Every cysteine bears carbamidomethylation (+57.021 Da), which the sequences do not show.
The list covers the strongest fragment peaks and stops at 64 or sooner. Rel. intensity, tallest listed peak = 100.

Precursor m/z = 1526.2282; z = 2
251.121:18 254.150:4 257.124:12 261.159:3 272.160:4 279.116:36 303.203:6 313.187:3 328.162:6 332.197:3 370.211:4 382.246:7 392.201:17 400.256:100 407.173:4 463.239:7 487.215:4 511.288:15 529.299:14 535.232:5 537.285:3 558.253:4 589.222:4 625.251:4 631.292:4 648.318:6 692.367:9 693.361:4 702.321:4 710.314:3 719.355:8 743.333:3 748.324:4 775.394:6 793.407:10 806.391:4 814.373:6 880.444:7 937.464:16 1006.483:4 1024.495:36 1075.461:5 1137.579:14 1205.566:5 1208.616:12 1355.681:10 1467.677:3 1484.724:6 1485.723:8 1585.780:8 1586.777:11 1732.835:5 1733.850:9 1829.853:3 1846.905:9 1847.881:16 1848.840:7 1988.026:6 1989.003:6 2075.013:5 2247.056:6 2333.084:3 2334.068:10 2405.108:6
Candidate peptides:
  MFIAGQASGDNINFTEFAISGSTYEPVGK	99%
PTMs: none
Backbone bonds with an ion: 21 of 28
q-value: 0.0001
Source protein: Calcium-transporting ATPase (sca-1, G5EEK8)
Protein's organism: Caenorhabditis elegans
Order not fixed by the main ion series: M1-F2, G5-Q6, G9-I12, V27-K29
Peak annotations:
303.203  y3
400.256  y4
529.299  y5
692.367  y6
793.407  y7
880.444  y8
937.464  y9
1024.495  y10
1137.579  y11
1208.616  y12
1355.681  y13
1484.724  y14
1585.780  y15
1732.835  y16
1846.905  y17
2333.084  y22
279.116  b2
392.201  b3
463.239  b4
648.318  b6
719.355  b7
806.391  b8
1205.566  b12
382.246  y4-H2O
511.288  y5-H2O
775.394  y7-H2O
1006.483  y10-H2O
1829.853  y17-NH3
631.292  b6-NH3
1075.461  b11-NH3
251.121  a2
254.150  int(PVG)
257.124  int(AGQ)
261.159  int(FI)
272.160  int(AIS)
328.162  int(AGQA)
332.197  int(FIA)
370.211  int(IAGQ)
1485.723  y14 M+1
1586.777  y15 M+1
1733.850  y16 M+1

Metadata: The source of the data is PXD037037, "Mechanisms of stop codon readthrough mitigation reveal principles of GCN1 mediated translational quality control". Species in the dataset: Caenorhabditis elegans and Homo sapiens. The digest was prepared with trypsin. Which instrument and fragmentation? Q Exactive HF and HCD.